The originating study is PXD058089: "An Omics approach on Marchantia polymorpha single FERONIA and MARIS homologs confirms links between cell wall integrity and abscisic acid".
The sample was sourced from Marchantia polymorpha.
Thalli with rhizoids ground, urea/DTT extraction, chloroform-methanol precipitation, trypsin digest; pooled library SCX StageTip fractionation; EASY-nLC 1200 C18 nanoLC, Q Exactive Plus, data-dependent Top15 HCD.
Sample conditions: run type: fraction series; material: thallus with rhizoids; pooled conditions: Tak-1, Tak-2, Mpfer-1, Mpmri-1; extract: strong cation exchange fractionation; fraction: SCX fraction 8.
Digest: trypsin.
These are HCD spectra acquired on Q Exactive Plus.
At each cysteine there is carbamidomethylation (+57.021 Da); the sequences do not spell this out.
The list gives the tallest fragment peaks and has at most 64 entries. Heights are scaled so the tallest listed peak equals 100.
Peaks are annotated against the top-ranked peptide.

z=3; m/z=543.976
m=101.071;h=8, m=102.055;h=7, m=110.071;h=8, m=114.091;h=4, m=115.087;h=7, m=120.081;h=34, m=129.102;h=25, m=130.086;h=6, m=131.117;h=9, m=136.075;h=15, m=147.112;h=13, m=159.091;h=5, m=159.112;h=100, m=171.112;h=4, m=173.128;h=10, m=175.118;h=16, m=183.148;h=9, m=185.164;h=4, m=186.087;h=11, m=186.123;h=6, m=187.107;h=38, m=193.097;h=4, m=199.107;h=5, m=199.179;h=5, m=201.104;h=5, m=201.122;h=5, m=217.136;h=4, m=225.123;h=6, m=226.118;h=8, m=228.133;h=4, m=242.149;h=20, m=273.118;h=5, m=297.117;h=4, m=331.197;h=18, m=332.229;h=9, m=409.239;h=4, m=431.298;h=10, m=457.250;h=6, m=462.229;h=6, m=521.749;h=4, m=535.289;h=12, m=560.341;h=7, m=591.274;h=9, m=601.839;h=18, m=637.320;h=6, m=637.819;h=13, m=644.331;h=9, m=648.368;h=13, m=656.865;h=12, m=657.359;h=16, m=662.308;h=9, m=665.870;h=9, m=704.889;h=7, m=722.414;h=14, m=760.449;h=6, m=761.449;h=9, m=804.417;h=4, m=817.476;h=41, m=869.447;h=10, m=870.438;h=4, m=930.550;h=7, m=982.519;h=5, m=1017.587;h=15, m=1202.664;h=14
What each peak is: {"Imm-Q": 101.071, "Imm-E": 102.055, "y1-H2O": 129.102, "y1-NH3": 130.086, "y1": 147.112, "a2": 159.112, "int(IG)": 171.112, "int(SI-CO)": 173.128, "int(QG)": 186.087, "int(GK)": 186.123, "b2": 187.107, "int(SI)": 201.122, "int(LQ)": 242.149, "int(GQS)": 273.118, "y3": 332.229, "y8++": 409.239, "y4": 431.298, "y5": 560.341, "y12++": 601.839, "y13-H2O++": 656.865, "y13-NH3++": 657.359, "y13++": 665.870, "y14++": 722.414, "y7": 760.449, "y8": 817.476, "y9": 930.550, "y10": 1017.587, "y12": 1202.664}
Best candidate: SVLQGQSIGSLEVGKK
Conf.: very high, 99%
Modifications: none
Chemical formula: C70H124N20O24
Bond coverage: 11 of 15
Protein match: Amidohydrolase-related domain-containing protein (AXG93_3105s1110, A0A176WK14)
Position in protein: 292-307
Protein's organism: Marchantia polymorpha
Neutral mass: 1628.906 Da
Stretches of unproven order: S1-V2, G5-Q6, S10-L11, G14-K15